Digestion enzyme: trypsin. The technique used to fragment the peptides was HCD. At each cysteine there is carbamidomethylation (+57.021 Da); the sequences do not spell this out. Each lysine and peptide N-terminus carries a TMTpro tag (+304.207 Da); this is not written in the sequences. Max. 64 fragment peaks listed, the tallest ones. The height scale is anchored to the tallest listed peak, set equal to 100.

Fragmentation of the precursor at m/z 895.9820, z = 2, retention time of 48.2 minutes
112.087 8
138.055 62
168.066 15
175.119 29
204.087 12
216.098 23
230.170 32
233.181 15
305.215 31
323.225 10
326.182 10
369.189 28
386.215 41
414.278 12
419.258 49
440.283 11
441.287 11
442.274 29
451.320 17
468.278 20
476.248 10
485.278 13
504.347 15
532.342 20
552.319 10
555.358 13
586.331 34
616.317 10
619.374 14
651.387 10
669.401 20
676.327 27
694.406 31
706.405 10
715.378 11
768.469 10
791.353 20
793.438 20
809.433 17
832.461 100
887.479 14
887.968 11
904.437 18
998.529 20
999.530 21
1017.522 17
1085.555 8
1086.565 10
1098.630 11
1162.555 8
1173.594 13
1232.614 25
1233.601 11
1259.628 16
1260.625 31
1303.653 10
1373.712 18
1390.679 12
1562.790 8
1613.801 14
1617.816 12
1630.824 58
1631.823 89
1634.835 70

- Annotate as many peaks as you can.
  175.119 = y1 +R, 386.215 = y4 +PGG, 586.331 = y6 +SL, 715.378 = y7 +E, 998.529 = y10 +PSV, 1085.555 = y11 +S, 1259.628 = y13 +SS, 419.258 = b1 +N, 532.342 = b2 +I, 619.374 = b3 +S, 706.405 = b4 +S, 793.438 = b5 +S, 369.189 = y4-NH3, 504.347 = a2, 112.087 = imm(R-NH3), 305.215 = intact tag, 999.530 = y10 M+1, 1086.565 = y11 M+1

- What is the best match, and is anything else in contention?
  NISSSPSVESLPGGR (confidence 99%)